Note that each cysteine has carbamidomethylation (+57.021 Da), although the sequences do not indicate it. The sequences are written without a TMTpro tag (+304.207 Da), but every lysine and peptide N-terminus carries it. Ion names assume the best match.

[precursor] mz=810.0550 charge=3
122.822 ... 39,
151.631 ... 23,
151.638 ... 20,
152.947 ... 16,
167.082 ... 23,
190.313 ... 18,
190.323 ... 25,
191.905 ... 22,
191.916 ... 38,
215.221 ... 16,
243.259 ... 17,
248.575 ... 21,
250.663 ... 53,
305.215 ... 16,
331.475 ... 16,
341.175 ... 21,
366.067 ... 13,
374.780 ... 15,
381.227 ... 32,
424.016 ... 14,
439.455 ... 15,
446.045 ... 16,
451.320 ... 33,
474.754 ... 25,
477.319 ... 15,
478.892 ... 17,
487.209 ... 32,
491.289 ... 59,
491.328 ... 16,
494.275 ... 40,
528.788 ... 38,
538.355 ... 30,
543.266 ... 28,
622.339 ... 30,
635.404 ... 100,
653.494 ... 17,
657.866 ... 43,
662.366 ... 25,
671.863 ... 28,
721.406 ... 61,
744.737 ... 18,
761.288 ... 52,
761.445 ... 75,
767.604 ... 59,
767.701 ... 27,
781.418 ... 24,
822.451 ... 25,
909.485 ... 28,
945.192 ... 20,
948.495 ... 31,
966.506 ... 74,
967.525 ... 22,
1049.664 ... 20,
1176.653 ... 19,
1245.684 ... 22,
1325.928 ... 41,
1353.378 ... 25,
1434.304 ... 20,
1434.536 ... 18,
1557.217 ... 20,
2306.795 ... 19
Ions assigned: 305.215 is cleaved tag, 381.227 is y5-H3PO4++, 451.320 is y1+, 494.275 is y7-H3PO4++, 538.355 is y2+, 543.266 is y7++, 622.339 is b3+, 635.404 is y3+, 721.406 is b4+, 761.445 is y5-H3PO4+, 822.451 is b5+, 909.485 is b6+, 948.495 is b7-H2O+, 966.506 is b7+, 1176.653 is b9+, 1245.684 is b10-H3PO4+
Assignment: TESVTSGPLS[Phospho]PEGS[Phospho]PSK
Estimated confidence: 99%
PTMs: phosphorylation on S10 and phosphorylation on S14 | Elemental formula: C85[13C]14H166N20[15N]4O41P2 | Calculated mass: 2427.1469 Da | Explained intensity: 36% | Backbone bonds with an ion: 10 of 16 | Source protein: Beta-adducin (Add2, Q9QYB8) | Position in protein: 683-699 | Protein's organism: Mus musculus | Measured neutral mass: 2427.143 Da | Residues whose order the peaks leave open: T1-S3, P8-L9, P11-S14

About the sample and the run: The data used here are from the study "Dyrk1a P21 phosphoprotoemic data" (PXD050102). Sample source (organism): Mus musculus. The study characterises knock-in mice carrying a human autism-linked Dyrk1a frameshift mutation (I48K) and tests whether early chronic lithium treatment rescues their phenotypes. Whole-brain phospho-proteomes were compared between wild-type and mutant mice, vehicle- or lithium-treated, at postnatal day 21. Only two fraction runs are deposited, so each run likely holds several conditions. Sample details: material: whole brain; time: postnatal day 21; extract: phosphopeptide immunoaffinity enrichment. Proteins were subjected to digestion with trypsin. Fragment spectra were generated by HCD and measured on Orbitrap Fusion.